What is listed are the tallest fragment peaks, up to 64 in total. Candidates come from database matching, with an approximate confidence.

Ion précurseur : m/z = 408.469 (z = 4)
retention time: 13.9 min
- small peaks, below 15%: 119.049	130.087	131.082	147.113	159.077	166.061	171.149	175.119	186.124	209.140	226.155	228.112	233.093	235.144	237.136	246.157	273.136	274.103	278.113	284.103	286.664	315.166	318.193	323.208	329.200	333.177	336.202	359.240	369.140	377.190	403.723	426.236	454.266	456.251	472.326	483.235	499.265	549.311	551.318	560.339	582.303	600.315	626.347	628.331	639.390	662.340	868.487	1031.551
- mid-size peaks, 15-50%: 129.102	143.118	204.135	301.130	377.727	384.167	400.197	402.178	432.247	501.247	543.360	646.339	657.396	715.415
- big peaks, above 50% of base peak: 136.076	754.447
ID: TYHVVYNPPKVEGK
Confidence: 99%
Modified residues: none
Formula: C76H115N19O21
Calculated mass: 1629.8515 Da
Backbone bonds with an ion: 12 of 13
Fragment ions:
- 147.113: y(1)+
- 204.135: y(2)+
- 333.177: y(3)+
- 432.247: y(4)+
- 560.339: y(5)+
- 657.396: y(6)+
- 329.200: y(6)++
- 754.447: y(7)+
- 377.727: y(7)++
- 868.487: y(8)+
- 1031.551: y(9)+
- 456.251: y(12)+++
- 402.178: b(3)+
- 501.247: b(4)+
- 600.315: b(5)+
- 129.102: y(1)-H2O+
- 130.087: y(1)-NH3+
- 186.124: y(2)-H2O+
- 315.166: y(3)-H2O+
- 639.390: y(6)-H2O+
- 426.236: y(8)-NH3++
- 384.167: b(3)-H2O+
- 483.235: b(4)-H2O+
- 582.303: b(5)-H2O+
- 209.140: int. HV-CO
- 226.155: int. PK
- 237.136: int. HV
- 273.136: int. YH-CO
- 278.113: int. YN
- 301.130: int. YH
- 323.208: int. PPK
- 336.202: int. HVV
- 400.197: int. YHV
- 454.266: int. PKVE
- 499.265: int. YHVV
- 551.318: int. PPKVE
- 136.076: Imm-Y

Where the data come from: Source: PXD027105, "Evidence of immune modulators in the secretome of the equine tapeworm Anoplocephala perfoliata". Recorded for this sample: organism: Anoplocephala perfoliata; material: excretory-secretory products (culture supernatant of adult worms); medium: supplemented DMEM; time: 5 h in vitro maintenance. Digestion enzyme: trypsin. Instrument | Q Exactive HF.